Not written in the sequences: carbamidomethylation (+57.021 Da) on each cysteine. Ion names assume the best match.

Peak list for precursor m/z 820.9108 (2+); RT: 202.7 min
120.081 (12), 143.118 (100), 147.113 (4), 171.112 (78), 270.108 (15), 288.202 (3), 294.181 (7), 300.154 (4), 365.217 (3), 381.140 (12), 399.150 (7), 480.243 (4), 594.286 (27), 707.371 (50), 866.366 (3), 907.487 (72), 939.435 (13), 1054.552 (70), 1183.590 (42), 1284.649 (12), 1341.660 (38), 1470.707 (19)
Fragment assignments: {"y1+ +K": 147.113, "y2+ +F": 294.181, "y3+ +A": 365.217, "y4+ +D": 480.243, "y5+ +N": 594.286, "y6+ +L": 707.371, "y8+ +SI": 907.487, "y9+ +F": 1054.552, "y10+ +E": 1183.590, "y11+ +T": 1284.649, "y12+ +G": 1341.660, "y13+ +E": 1470.707, "b2+ +AV": 171.112, "b3+ +E": 300.154, "a2+": 143.118, "immonium F": 120.081}
Suggested sequence: AVEGTEFSILNDAFK
Chance of being right: 99%
Mods: none; Protein match: Large ribosomal subunit protein uL10 (rplJ, Q88QP3); Position in protein: 63-77; Order not shown by the fragments: A1-V2, S8-I9

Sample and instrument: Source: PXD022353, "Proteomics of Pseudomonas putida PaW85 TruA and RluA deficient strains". Species sampled: Pseudomonas putida KT2440. The sample: strain: PaW85 (KT2440 isogenic); material: whole cells; genotype: truA deletion; medium: M9 glucose + casamino acids; time: mid-log phase. Digestion of the proteins employed trypsin. Acquisition instrument: LTQ Orbitrap XL.